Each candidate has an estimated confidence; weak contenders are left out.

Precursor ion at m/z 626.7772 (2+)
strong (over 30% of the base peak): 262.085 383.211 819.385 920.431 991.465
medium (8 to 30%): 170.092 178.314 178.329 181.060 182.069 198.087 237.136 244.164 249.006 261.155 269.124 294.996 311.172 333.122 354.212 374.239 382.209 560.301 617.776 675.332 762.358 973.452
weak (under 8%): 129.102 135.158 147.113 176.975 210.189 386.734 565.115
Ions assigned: 129.102 (y1-H2O); 147.113 (y1); 198.087 (b2-CH4SO); 261.155 (y3); 262.085 (b2); 269.124 (b3-CH4SO); 333.122 (b3); 374.239 (y4); 560.301 (y6); 617.776 (parent-H2O 2+); 675.332 (y7); 762.358 (y8); 819.385 (y9); 920.431 (y10); 973.452 (y11-H2O); 991.465 (y11)
Best candidate: NM[Oxidation]ATGSDADLGGK (almost certain)
PTMs: oxidation on M2
Molecular formula: C48H81N15O22S
Theoretical neutral mass: 1251.5401 Da
Error: -0.2 ppm
Observed mass: 1251.540 Da
Order not shown by the fragments: N1-M2, A8-D9

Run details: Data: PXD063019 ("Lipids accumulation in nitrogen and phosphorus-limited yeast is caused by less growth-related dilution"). Species listed for the study: Yarrowia lipolytica and Rhodotorula toruloides. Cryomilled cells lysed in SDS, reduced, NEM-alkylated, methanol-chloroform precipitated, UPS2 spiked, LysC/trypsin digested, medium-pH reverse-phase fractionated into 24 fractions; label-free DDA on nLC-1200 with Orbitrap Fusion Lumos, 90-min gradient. The sample: strain: IFO0880; material: cells; method: label-free data-dependent acquisition, Orbitrap Fusion Lumos. Digestion enzyme: trypsin. Dissociation method: HCD.